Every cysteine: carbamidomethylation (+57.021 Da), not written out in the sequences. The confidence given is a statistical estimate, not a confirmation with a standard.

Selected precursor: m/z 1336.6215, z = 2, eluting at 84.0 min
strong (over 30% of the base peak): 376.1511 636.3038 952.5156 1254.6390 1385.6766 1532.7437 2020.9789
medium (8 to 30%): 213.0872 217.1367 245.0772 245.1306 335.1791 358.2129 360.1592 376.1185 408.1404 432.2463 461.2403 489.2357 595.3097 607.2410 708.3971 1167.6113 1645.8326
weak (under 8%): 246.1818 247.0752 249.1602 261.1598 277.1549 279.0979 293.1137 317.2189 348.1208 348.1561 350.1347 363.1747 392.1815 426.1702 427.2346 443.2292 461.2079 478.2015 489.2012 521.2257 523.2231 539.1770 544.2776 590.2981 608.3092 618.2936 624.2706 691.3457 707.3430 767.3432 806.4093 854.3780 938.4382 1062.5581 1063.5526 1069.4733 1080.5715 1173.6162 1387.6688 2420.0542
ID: LMDEYPDYLFMSSQPFLYDAVK (99%)
Modified residues: none
Molecular formula: C125H178N24O37S2
Calculated mass: 2671.2226 Da
Precursor mass error: +2.2 ppm
Intensity explained: 84%
Bond coverage: 16 of 21
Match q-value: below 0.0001
Observed mass: 2671.228 Da
Order not fixed by the main ion series: L1-M2, P6-Y8, P15-F16, V21-K22
Assignments:
int PD 213.0872
a2 217.1367
int DE 245.0772
b2 245.1306
y2 246.1818
int MD 247.0752
int YL-CO 249.1602
int LF 261.1598
int YL 277.1549
int DY 279.0979
int EY 293.1137
y3 317.2189
int YDA 350.1347
int PFL 358.2129
b3 360.1592
int MDE 376.1185
int YPD 376.1511
int DYL 392.1815
int DEY 408.1404
y4 432.2463
a4 461.2079
b4 489.2012
int PDYL 489.2357
y5 595.3097
int PDYLF 636.3038
int PFLYDA 707.3430
y6 708.3971
int PDYLFM 767.3432
y8 952.5156
y9-H2O 1062.5581
y9-NH3 1063.5526
y9 1080.5715
y10 1167.6113
y11 1254.6390
y12 1385.6766
y13 1532.7437
y14 1645.8326
y17 2020.9789

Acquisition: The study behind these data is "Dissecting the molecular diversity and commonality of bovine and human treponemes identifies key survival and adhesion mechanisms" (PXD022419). Sample details: organism: Treponema phagedenis; material: cell pellet. The protease here was trypsin. Tandem mass spectra were obtained on Q Exactive.